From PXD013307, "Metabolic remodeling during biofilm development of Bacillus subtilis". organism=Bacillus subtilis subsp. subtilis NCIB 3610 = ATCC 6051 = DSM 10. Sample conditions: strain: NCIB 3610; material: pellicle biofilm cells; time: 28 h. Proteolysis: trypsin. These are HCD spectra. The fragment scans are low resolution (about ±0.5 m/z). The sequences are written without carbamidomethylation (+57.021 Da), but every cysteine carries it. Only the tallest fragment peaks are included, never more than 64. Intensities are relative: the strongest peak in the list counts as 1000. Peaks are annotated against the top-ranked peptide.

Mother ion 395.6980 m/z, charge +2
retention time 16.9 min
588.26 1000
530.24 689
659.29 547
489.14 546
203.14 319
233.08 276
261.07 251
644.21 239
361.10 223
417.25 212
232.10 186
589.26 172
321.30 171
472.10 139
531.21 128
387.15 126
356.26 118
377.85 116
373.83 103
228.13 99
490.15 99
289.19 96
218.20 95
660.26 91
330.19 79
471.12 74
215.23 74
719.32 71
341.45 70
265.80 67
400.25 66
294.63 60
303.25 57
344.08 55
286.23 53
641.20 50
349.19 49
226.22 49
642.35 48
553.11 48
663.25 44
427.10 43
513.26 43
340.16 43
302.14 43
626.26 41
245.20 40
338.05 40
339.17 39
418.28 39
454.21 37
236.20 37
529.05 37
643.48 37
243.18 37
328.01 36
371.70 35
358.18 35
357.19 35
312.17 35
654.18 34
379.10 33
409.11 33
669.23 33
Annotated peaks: 588.26: y5, 489.14: y4, 203.14: b2, 361.10: y3, 232.10: y2, 589.26: y5 isotope, 490.15: y4 isotope, 719.32: y6, 344.08: y3-NH3, 302.14: b3
Likeliest peptide: AMVQEGR - 95%
Calculated monoisotopic mass: 789.3803 Da | Explained intensity: 34% | Observed mass: 789.381 Da | Order taken from the database: G6-R7